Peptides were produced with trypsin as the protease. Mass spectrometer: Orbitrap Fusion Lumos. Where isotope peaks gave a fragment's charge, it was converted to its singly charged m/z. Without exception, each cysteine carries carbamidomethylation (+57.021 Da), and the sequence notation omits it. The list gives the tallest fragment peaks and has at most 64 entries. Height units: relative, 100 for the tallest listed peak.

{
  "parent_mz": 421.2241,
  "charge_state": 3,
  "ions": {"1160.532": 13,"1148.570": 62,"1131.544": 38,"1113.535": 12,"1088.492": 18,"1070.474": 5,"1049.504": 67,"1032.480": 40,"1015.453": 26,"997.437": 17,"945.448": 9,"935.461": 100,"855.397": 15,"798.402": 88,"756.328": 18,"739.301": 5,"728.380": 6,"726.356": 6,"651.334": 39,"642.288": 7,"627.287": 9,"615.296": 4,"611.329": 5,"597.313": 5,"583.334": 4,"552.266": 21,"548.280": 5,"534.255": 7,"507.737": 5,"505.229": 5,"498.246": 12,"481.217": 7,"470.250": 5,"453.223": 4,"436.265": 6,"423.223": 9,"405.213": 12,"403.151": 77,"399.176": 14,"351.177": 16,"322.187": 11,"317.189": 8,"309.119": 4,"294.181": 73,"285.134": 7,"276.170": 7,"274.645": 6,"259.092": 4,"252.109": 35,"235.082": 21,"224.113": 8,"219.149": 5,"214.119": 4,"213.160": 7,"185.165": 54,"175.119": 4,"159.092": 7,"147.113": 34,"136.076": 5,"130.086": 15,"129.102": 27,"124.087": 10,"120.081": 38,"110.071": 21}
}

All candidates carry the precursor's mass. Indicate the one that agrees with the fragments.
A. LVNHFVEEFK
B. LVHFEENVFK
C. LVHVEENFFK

It's A: LVNHFVEEFK. Series b and y, matched ions: 11 for A, 5 for B and 5 for C.

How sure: secure, 99%
Fragment assignments: y1 +K = 147.113, y2 +F = 294.181, y3 +E = 423.223, y4 +E = 552.266, y5 +V = 651.334, y6 +F = 798.402, y7 +H = 935.461, y8 +N = 1049.504, y9 +V = 1148.570, b2 +LV = 213.160, b5 +NHF = 611.329, y1-H2O = 129.102, y1-NH3 = 130.086, y2-H2O = 276.170, y3-H2O = 405.213, y4-H2O = 534.255, y8-NH3 = 1032.480, y9-NH3 = 1131.544, a2 = 185.165, a5 = 583.334, int VN = 214.119, int NH-CO = 224.113, int NH = 252.109, int EE = 259.092, int HF = 285.134, int VNH = 351.177, int NHF = 399.176, int VNHF = 498.246, int FVEE = 505.229, immonium H = 110.071, immonium F = 120.081